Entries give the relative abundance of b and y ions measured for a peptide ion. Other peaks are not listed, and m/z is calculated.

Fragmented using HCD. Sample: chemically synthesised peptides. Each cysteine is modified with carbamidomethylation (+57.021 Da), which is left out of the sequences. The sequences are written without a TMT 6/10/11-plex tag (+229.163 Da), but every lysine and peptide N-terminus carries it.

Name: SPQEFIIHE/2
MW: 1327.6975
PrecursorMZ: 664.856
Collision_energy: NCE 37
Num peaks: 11
148.060 1 y(1)
285.119 57 y(2)
317.202 13 b(1)
398.203 8 y(3)
542.314 10 b(3)
591.329 1 b(8)²⁺
671.356 69 b(4)
818.425 100 b(5)
931.509 74 b(6)
1012.510 2 y(8)
1044.593 26 b(7)

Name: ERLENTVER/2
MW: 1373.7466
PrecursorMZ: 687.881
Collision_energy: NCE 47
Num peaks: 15
175.119 100 y(1)
304.162 10 y(2)
359.213 11 b(1)
379.224 5 b(4)²⁺
436.245 5 b(5)²⁺
486.769 5 b(6)²⁺
504.278 2 y(4)
508.778 3 y(8)²⁺
515.314 4 b(2)
618.321 7 y(5)
747.363 2 y(6)
757.441 3 b(4)
860.447 6 y(7)
871.484 4 b(5)
972.531 2 b(6)

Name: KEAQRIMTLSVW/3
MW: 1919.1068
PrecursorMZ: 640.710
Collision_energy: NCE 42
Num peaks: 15
205.097 100 y(1)
294.218 6 b(1)²⁺
304.166 13 y(2)
358.739 17 b(2)²⁺
394.258 12 b(3)²⁺
458.287 30 b(4)²⁺
536.337 35 b(5)²⁺
587.428 11 b(1)
592.879 15 b(6)²⁺
658.400 26 b(7)²⁺
708.924 67 b(8)²⁺
765.466 33 b(9)²⁺
808.982 34 b(10)²⁺
915.566 5 b(4)
1416.840 7 b(8)